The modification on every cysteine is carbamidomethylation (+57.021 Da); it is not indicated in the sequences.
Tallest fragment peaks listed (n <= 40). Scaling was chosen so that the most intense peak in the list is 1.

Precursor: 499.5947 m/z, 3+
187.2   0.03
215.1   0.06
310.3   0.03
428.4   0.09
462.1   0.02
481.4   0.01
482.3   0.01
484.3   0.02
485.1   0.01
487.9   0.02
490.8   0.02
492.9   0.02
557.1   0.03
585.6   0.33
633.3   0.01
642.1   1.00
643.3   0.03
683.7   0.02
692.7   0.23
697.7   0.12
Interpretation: ITIGQGSTEKGYSR
Certainty: 90%
Calculated mass: 1495.7631 Da; Precursor mass error: -0.5 ppm; Bond coverage: 5 of 13; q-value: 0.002; Protein's organism: Mus musculus; Neutral mass: 1495.762 Da
Ions assigned: 492.9 is y9^2, 557.1 is y10^2, 585.6 is y11^2, 642.1 is y12^2, 428.4 is y12^3, 692.7 is y13^2, 215.1 is b2, 187.2 is a2

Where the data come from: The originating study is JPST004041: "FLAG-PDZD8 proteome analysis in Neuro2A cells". Origin (species): Mus musculus. Experimental condition: strain: Neuro2A; material: cells; extract: anti-FLAG immunoprecipitate, SDS-PAGE. For digestion, trypsin was used. Acquisition was done on LTQ Orbitrap. The fragment scans are low resolution (about ±0.5 m/z).